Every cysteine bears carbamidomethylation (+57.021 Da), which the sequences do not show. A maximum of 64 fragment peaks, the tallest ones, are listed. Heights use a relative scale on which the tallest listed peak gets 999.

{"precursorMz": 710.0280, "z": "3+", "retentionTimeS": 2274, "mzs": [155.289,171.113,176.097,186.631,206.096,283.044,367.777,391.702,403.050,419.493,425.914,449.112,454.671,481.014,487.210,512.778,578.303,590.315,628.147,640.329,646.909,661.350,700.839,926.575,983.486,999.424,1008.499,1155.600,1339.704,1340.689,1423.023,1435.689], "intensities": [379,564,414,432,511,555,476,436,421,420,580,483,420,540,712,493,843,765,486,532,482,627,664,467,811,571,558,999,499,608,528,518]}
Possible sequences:
1) LGSPEPAHPSPGSGPVAGESVAK [toss-up, 60%]
2) other [toss-up, 40%]
Marked peaks:
* 590.32 = y6
* 661.35 = y7
* 1155.60 = y13
* 578.30 = y13^2
* 171.11 = b2

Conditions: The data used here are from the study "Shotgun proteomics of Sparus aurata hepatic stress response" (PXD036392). The origin of the sample is Sparus aurata. Liver proteins extracted in urea/thiourea/CHAPS, cleaned up, SP3 digestion with Trypsin/LysC; 500 ng peptides on nanoLC (50 cm C18 EASY-Spray) coupled to Q Exactive, positive-mode DDA top-10 HCD, label-free. Conditions of this sample: material: liver; trial: overcrowding; time: 54 days. Proteolytic enzyme: trypsin. Note that the instrument was Q Exactive.